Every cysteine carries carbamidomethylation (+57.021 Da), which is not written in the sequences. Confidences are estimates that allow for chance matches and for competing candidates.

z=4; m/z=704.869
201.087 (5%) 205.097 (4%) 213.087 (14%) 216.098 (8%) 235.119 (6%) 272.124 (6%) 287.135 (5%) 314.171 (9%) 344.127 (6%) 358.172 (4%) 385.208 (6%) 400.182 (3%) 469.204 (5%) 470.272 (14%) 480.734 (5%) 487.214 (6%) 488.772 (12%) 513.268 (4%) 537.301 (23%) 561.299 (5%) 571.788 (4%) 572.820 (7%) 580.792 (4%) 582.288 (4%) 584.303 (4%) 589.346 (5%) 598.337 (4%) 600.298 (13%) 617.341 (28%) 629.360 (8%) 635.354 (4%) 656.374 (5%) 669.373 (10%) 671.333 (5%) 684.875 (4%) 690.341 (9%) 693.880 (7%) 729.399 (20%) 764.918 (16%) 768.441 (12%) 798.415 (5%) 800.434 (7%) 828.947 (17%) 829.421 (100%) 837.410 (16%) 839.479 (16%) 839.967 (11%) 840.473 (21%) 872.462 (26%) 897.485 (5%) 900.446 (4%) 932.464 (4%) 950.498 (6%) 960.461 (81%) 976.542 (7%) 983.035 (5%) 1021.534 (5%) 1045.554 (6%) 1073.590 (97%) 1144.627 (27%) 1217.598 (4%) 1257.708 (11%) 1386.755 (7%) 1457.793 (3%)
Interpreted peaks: 201.087 -> internal AE | 213.087 -> internal PD | 216.098 -> internal SGA | 235.119 -> internal PH | 272.124 -> internal AAE | 287.135 -> internal SGAA | 314.171 -> internal LAE | 344.127 -> internal PDM | 385.208 -> internal AAEL | 470.272 -> b4 | 480.734 -> b8²⁺ | 488.772 -> y8²⁺ | 537.301 -> y9²⁺ | 571.788 -> b10-H2O²⁺ | 572.820 -> y10²⁺ | 580.792 -> b10²⁺ | 589.346 -> a5 | 598.337 -> y4 | 600.298 -> b11-H2O²⁺ | 617.341 -> b5 | 629.360 -> y11²⁺ | 669.373 -> y5 | 671.333 -> b13-H2O²⁺ | 684.875 -> y12-H2O²⁺ | 693.880 -> y12²⁺ | 729.399 -> y13²⁺ | 764.918 -> y14²⁺ | 768.441 -> y6 | 800.434 -> y15²⁺ | 828.947 -> y16²⁺ | 829.421 -> b7 | 839.479 -> y7 | 872.462 -> y17²⁺ | 932.464 -> a8 | 960.461 -> b8 | 976.542 -> y8 | 1073.590 -> y9 | 1144.627 -> y10 | 1217.598 -> b11 | 1257.708 -> y11 | 1386.755 -> y12 | 1457.793 -> y13
Best hit: RLAEFPDMLSGAAAELAPHAVAFYLR, probability 99%
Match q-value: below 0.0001
Source protein: Arginine--tRNA ligase (argS, Q0KFB0)
Residues: 518-543
Taxon: Cupriavidus necator
Precursor neutral mass: 2815.447 Da

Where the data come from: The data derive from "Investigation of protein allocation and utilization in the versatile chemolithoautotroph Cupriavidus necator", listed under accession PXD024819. Organism(s): Cupriavidus necator H16. The sample: strain: H16 (DSM 428); genome: GCA_000009285.2; material: whole cells; setting: chemostat steady state; medium: minimal medium, ammonium limitation (fructose carbon source); dilution rate: 0.25 per hour. Proteins were digested with trypsin. Precursors were fragmented using HCD; instrument: Q Exactive HF.